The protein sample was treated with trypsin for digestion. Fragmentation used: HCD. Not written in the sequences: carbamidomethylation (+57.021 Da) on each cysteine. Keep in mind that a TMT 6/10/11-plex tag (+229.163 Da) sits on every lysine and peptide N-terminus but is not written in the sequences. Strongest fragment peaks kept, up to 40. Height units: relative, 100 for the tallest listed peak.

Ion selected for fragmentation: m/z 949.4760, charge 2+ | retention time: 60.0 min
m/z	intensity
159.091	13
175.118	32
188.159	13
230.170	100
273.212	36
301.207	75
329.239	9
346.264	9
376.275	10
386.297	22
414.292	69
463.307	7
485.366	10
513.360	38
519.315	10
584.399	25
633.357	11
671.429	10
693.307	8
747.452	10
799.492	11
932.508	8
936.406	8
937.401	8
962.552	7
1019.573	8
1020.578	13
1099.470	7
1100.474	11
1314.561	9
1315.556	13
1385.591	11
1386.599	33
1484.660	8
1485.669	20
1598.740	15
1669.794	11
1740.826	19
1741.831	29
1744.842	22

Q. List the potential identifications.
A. ALVASQYGWSGNMER - 99%

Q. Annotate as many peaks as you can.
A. y(1) = 175.118 | y(6) = 693.307 | y(8) = 936.406 | y(9) = 1099.470 | y(11) = 1314.561 | y(12) = 1385.591 | y(13) = 1484.660 | b(1) = 301.207 | b(2) = 414.292 | b(3) = 513.360 | b(4) = 584.399 | b(5) = 671.429 | b(6) = 799.492 | b(7) = 962.552 | b(8) = 1019.573 | a(1) = 273.212 | a(2) = 386.297 | a(3) = 485.366 | imm W = 159.091 | cleaved tag = 230.170 | y(8) iso1 = 937.401 | y(11) iso1 = 1315.556

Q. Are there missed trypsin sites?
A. None present.